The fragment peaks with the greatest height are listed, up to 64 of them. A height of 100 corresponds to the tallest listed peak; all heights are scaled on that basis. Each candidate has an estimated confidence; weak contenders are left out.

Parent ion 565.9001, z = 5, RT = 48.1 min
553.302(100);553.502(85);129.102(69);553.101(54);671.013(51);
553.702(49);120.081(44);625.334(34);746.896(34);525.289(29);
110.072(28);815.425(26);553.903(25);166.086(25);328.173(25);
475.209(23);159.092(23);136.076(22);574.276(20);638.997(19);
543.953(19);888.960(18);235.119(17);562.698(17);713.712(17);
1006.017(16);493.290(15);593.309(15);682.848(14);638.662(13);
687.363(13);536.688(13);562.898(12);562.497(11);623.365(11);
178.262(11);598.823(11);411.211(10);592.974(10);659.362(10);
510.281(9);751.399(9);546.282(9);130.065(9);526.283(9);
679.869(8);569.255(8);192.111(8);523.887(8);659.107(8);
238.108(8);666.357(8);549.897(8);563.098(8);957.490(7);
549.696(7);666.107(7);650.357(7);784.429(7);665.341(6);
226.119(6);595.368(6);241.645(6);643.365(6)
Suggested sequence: RNGM[+15.9949]VLKPHFHKDWQRRVATWF
Confidence in the match: 99%
Error: +1.2 ppm
Explained intensity: 77%
Bonds covered: 12 of 21
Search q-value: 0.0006
Protein match: Large ribosomal subunit protein eL13 (RPL13, P26373)
Protein positions: 5-26
Species: Homo sapiens
Observed mass: 2824.464 Da
Stretches of unproven order: R1-G3, W14-W21
Ions assigned:
* 110.072 = Imm-H
* 120.081 = Imm-F
* 159.092 = Imm-W
* 166.086 = y1
* 235.119 = internal PH
* 238.108 = b4++
* 328.173 = b3
* 411.211 = b4-CH4SO
* 475.209 = b4
* 510.281 = b5-CH4SO
* 525.289 = b9++
* 526.283 = b13+++
* 543.953 = y12+++
* 546.282 = a5
* 553.101 = precursor-CH4SO^5
* 553.302 = precursor-CH4SO^5 M+1
* 553.502 = precursor-CH4SO^5 M+2
* 553.702 = precursor-CH4SO^5 M+3
* 562.497 = precursor-NH3^5
* 562.698 = precursor-NH3^5 M+1
* 562.898 = precursor-NH3^5 M+2
* 563.098 = precursor-NH3^5 M+3
* 574.276 = b5
* 592.974 = y13+++
* 593.309 = y13+++ M+1
* 598.823 = b10++
* 623.365 = b6-CH4SO
* 625.334 = y9++
* 638.662 = y14+++
* 638.997 = y14+++ M+1
* 671.013 = y15+++
* 682.848 = y10++
* 687.363 = b6
* 713.712 = y16+++
* 746.896 = y11++
* 751.399 = y17+++
* 784.429 = y18+++
* 815.425 = y12++
* 888.960 = y13++
* 957.490 = y14++
* 1006.017 = y15++

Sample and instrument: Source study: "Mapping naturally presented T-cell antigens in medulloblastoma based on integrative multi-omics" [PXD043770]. Organism: Homo sapiens. The workflow contained no protease digestion step. Fragmentation: HCD; instrument: Orbitrap Fusion Lumos.